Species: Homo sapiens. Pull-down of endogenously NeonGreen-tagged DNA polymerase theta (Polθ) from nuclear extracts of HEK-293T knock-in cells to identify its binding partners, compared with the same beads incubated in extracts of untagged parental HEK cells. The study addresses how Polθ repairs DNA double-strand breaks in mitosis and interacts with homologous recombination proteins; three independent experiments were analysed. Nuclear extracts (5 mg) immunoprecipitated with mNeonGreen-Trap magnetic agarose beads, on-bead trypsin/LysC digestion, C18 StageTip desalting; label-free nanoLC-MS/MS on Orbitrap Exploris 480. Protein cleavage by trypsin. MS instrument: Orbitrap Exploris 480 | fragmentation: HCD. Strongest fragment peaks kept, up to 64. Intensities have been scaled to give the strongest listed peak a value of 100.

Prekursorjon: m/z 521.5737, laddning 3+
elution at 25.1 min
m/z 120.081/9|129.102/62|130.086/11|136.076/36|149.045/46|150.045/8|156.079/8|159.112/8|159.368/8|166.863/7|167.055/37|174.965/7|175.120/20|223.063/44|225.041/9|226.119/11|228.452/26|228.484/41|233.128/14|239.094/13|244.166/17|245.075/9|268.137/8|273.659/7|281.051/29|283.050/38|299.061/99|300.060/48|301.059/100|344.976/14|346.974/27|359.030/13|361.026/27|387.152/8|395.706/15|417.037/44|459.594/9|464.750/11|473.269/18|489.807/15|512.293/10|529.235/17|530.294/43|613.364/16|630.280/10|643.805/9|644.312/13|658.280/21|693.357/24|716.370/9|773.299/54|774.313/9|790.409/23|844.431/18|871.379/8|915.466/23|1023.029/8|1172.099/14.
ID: DERQEDPYGPQTK
Probability: 0.99
Alternative assignments: -
Mods: none | Calculated mass: 1561.7009 Da | Precursor mass error: -1.0 ppm | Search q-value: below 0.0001 | Protein's organism: Homo sapiens | Order not fixed by the main ion series: D1-E2, R3-Q4, P10-K13
Explained peaks: 129.102 = y1-H2O; 130.086 = y1-NH3; 136.076 = immonium Y; 245.075 = b2; 387.152 = b6²⁺; 395.706 = y7²⁺; 473.269 = y4; 512.293 = y5-H2O; 529.235 = b4; 530.294 = y5; 630.280 = a5; 658.280 = b5; 693.357 = y6; 773.299 = b6; 790.409 = y7